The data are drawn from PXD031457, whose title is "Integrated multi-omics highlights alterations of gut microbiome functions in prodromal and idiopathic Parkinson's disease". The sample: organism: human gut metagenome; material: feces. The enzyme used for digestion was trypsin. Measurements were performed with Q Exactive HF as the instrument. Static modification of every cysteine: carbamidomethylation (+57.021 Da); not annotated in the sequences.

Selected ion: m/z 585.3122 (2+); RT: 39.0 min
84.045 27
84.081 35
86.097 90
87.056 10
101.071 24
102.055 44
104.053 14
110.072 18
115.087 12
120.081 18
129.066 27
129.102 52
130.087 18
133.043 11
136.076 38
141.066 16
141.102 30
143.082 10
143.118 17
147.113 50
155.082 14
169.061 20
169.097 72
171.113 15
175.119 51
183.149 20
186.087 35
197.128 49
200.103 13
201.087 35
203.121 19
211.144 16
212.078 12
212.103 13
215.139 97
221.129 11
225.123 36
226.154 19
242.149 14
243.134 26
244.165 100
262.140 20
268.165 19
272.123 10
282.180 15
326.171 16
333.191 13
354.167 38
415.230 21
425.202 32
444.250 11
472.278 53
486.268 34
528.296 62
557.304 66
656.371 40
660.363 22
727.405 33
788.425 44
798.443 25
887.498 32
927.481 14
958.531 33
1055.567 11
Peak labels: y1 at 147.113; y2 at 244.165; y4 at 415.230; y5 at 486.268; y6 at 557.304; y7 at 656.371; y8 at 727.405; y9 at 798.443; y10 at 927.481; b2 at 243.134; y1-H2O at 129.102; y1-NH3 at 130.087; y2-H2O at 226.154; b2-H2O at 225.123; b3-H2O at 354.167; b4-H2O at 425.202; a1 at 102.055; a2 at 215.139; internal AAG at 200.103; internal AAV at 242.149; internal EAA at 272.123; imm. E-H2O at 84.045; imm. K-NH3 at 84.081; imm. L/I at 86.097; imm. N at 87.056
Putative peptide: ELEAAVAAGNPK
P(correct): 99%
PTMs: none
Molecular formula: C50H84N14O18
Precursor error: +0.9 ppm
Order not shown by the fragments: E1-L2, G9-N10